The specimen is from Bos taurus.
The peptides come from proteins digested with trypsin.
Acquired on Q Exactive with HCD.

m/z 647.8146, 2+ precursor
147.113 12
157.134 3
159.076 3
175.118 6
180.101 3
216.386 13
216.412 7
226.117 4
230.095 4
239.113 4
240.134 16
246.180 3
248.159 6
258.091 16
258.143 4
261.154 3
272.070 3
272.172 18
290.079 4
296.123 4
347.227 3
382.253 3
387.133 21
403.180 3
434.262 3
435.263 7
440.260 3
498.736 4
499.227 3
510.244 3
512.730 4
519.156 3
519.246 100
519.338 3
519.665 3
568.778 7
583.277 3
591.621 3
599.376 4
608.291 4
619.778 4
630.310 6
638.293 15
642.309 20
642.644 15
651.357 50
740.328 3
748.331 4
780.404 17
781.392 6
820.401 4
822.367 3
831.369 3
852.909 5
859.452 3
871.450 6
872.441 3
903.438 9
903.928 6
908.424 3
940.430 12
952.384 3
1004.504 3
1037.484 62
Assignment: ASVPC[Carbamidomethyl]EPGGPAPR, very high, 99%
Error: +0.8 ppm
Matched intensity: 60%
Backbone bonds with an ion: 8 of 12
From protein: Phosphoribosylformylglycinamidine synthase (PFAS, F1N4K1)
Protein's organism: Bos taurus
Neutral mass: 1293.615 Da
Residues the ladder does not order: A1-S2, P7-G9, P10-A11
Fragment matches: 159.076 b(2), 175.118 y(1), 226.117 GPA internal, 230.095 PC[Carbamidomethyl]-28 internal, 240.134 b(3)-18, 258.091 PC[Carbamidomethyl] internal, 258.143 b(3), 272.070 C[Carbamidomethyl]E-18 internal, 272.172 y(2), 290.079 C[Carbamidomethyl]E internal, 387.133 PC[Carbamidomethyl]E internal, 440.260 y(4), 510.244 y(10)-18(2+), 519.246 y(10)(2+), 568.778 y(11)(2+), 651.357 y(7), 780.404 y(8), 940.430 y(9), 1037.484 y(10)